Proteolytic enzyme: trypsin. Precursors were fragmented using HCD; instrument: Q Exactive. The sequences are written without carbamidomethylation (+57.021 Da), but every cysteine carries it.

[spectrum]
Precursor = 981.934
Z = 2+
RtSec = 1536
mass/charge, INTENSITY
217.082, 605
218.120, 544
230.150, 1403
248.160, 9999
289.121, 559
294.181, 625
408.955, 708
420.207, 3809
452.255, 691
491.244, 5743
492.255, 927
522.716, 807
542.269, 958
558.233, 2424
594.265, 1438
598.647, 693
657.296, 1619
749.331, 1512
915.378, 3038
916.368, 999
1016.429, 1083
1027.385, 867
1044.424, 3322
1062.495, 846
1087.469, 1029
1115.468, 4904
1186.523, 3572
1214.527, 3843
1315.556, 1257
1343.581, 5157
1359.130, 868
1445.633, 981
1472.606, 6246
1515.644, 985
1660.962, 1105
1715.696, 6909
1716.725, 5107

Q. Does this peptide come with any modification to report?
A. No, there is none to report.

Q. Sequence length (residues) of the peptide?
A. Number of residues: 19.

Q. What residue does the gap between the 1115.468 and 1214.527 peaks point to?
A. Delta = 99.059; match: valine (V) (residue mass 99.068).

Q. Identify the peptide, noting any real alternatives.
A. GAGAERDEEEAVEEAGDTK (prob. 0.99)

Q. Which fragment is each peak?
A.
248.160 y2
1715.696 b17
1472.606 b14
491.244 y5
1343.581 b13
1115.468 b11
1214.527 b12
420.207 y4
1044.424 b10
915.378 b9
558.233 b11++
657.296 b7
749.331 y7
230.150 y2-H2O
1016.429 a10
1087.469 a11
542.269 b6
1027.385 b10-NH3
522.716 b10++
217.082 internal DT

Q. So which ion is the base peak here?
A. The ion observed at m/z 248.160 is y2. It represents the last 2 residues (TK), charge 1+.